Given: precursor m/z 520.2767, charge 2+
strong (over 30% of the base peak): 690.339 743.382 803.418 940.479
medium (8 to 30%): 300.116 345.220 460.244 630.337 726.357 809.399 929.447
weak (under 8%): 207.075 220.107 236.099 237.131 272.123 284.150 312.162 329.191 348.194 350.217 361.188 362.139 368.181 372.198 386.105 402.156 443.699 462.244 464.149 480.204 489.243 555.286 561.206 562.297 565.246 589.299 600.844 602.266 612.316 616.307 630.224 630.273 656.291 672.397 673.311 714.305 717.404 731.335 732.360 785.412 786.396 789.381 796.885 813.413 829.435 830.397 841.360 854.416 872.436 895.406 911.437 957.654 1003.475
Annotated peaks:
ion	m/z
y3	345.220
y4	460.244
y5	589.299
y6	690.339
y7	803.418
y8	940.479
b2	237.131
b3	350.217
y6-NH3	673.311
y7-H2O	785.412
y7-NH3	786.396
b5-H2O	562.297
Assignment: VHLTEN(deam)GLR, almost certain, 99%
Mods: deamidation on N6
Molecular formula: C44H74N14O15
Matched intensity: 36%
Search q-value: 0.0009
From protein: Leucine--tRNA ligase, cytoplasmic (Lars1, Q8BMJ2)
Taxon: Mus musculus
Observed mass: 1038.539 Da
Residues whose order the peaks leave open: G7-R9

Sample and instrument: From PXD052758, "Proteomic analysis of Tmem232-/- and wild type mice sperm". Species sampled: Mus musculus. Recorded for this sample: material: sperm from caudal epididymis; time: 8 weeks old; multiplexed genotypes: Tmem232 knockout and wild type. Proteins were digested with trypsin. Measured on timsTOF Pro. Processing: isotope clusters collapsed and converted to charge 1; other peaks left as measured.